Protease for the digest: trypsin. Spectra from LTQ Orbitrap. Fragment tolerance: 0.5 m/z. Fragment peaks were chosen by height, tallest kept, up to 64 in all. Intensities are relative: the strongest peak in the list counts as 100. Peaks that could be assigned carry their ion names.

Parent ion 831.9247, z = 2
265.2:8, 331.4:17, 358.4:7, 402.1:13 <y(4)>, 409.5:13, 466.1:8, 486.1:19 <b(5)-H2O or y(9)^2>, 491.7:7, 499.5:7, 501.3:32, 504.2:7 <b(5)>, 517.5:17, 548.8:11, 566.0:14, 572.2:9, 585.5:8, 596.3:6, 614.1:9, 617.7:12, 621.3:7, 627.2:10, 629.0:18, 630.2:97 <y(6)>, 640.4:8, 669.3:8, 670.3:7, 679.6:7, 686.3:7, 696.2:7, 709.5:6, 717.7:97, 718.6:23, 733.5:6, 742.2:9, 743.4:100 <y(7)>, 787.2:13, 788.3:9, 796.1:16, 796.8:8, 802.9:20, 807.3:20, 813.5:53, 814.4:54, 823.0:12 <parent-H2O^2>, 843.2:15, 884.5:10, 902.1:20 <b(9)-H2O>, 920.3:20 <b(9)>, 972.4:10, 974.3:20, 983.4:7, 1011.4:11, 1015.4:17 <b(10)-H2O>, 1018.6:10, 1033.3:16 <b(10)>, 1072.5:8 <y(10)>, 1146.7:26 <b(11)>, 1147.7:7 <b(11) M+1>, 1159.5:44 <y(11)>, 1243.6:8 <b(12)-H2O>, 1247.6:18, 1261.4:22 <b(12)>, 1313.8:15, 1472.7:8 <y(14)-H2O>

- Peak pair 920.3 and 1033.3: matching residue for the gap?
  The residue matching the gap of 113.0 is leucine or isoleucine (L/I), residue mass 113.1.

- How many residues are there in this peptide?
  Its length is 16 residues.

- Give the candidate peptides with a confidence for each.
  ATDSESTEVILDAALK (0.99)

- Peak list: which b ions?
  b5, b9, b10, b11 and b12.

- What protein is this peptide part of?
  Pyruvate kinase (Os04g0677500, Q0J908), residues 464 to 479.

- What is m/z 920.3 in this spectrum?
  That peak, m/z 920.3, is b(9): the first 9 residues (ATDSESTEV), charge 1+.

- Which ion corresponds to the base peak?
  The peak at m/z 743.4 is the ion y(7), which here means the last 7 residues (ILDAALK), charge 1+.